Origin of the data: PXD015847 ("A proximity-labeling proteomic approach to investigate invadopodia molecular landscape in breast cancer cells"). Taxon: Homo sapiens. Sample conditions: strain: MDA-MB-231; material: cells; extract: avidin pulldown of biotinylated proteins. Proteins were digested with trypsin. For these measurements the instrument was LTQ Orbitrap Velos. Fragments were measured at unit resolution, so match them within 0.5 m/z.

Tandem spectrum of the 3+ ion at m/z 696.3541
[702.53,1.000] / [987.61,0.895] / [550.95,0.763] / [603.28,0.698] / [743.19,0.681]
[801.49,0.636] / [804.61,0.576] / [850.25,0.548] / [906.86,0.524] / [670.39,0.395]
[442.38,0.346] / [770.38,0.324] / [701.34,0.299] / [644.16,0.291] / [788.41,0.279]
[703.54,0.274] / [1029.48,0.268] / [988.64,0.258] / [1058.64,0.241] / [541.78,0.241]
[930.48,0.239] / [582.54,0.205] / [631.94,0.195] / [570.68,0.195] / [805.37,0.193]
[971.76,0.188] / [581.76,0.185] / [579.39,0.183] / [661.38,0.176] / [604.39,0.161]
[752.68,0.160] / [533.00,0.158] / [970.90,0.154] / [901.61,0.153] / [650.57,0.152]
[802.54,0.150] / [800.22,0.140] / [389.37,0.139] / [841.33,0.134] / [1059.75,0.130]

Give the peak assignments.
{"389.37": "y3", "603.28": "y5", "702.53": "y6", "801.49": "y7", "930.48": "y8", "987.61": "y9", "1058.64": "y10", "650.57": "y12^2+", "701.34": "b6", "788.41": "b7", "1029.48": "b9", "550.95": "b10^2+", "579.39": "b11^2+", "644.16": "b12^2+", "743.19": "b14^2+", "850.25": "b16^2+", "906.86": "b17^2+", "770.38": "b7-18", "541.78": "b10-18^2+", "604.39": "y5 M+1", "703.54": "y6 M+1", "802.54": "y7 M+1", "988.64": "y9 M+1", "1059.75": "y10 M+1"}

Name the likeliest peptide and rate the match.
QENSELSLQAGEVVDVIEK - confident

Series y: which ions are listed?
y3, y5, y6, y7, y8, y9, y10 and y12.